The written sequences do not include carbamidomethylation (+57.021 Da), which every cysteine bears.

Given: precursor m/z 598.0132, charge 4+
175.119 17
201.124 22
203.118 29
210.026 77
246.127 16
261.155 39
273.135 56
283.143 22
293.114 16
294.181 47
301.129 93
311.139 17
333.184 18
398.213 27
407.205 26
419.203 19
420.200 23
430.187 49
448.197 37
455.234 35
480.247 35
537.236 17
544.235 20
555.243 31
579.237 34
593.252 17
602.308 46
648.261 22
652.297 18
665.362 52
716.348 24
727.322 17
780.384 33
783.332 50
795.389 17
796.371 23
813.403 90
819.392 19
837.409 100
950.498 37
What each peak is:
294.18  y2
333.18  y6 2+
480.25  y4
555.24  b5-NH3
652.30  b6-NH3
665.36  y6
780.38  y7
783.33  b7-NH3
819.39  y8-H2O
837.41  y8
950.50  y9
Shortlist:
* QEEKGPMMSCTCLGN(+0.98)GKGEFK: 0.90
PTMs: deamidation on N15
Theoretical neutral mass: 2388.0218 Da
Error: +0.8 ppm
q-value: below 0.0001
Order not fixed by the main ion series: Q1-C12, G16-K17, G18-E19, F20-K21

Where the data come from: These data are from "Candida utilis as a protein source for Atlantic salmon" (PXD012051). The biological material was derived from Salmo salar. Atlantic salmon were fed a fishmeal control diet or diets with soybean meal and/or Candida utilis yeast to study distal intestine responses and plasma proteome changes. Plasma from four fish per diet (fishmeal, soybean meal, soybean meal plus 200 g/kg C. utilis, fishmeal plus 200 g/kg C. utilis) was sampled after 30 days of feeding and analysed by label-free proteomics. Experimental condition: material: blood plasma. Digestion: trypsin. MS instrument: Q Exactive.